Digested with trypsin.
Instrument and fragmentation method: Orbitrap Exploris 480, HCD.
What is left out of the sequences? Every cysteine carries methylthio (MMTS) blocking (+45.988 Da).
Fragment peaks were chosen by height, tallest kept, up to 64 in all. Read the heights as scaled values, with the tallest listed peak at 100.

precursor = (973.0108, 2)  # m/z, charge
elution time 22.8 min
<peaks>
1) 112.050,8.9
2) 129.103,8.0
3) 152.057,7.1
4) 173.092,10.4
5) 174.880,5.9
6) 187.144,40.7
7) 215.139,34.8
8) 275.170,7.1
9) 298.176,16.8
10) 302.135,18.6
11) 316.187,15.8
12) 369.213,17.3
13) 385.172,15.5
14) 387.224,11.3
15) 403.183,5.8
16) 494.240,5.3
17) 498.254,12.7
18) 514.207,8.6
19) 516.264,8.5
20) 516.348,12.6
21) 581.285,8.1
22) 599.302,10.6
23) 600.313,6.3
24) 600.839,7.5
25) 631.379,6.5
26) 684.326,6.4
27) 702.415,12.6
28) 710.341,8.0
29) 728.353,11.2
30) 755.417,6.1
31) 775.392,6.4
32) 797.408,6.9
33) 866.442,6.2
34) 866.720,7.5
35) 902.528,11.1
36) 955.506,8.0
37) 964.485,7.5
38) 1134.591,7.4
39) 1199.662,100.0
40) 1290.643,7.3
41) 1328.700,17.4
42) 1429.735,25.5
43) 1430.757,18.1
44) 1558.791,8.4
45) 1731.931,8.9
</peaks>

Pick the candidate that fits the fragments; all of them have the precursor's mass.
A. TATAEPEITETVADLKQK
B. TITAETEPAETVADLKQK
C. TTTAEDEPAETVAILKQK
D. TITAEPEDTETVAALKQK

Option: B; peptide: TITAETEPAETVADLKQK.

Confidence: high, 99%
Matched peaks: {"y1-H2O+": 129.103, "int. TA": 173.092, "a2+": 187.144, "b2+": 215.139, "y2+": 275.170, "b3-H2O+": 298.176, "int. TAE": 302.135, "b3+": 316.187, "b4-H2O+": 369.213, "b4+": 387.224, "int. TAET": 403.183, "b5-H2O+": 498.254, "b5+": 516.264, "y4+": 516.348, "b6-H2O+": 599.302, "y5+": 631.379, "y6+": 702.415, "b7-H2O+": 728.353, "y8+": 902.528, "parent-NH3++": 964.485, "y11+": 1199.662, "y12+": 1328.700, "y13+": 1429.735, "y14+": 1558.791}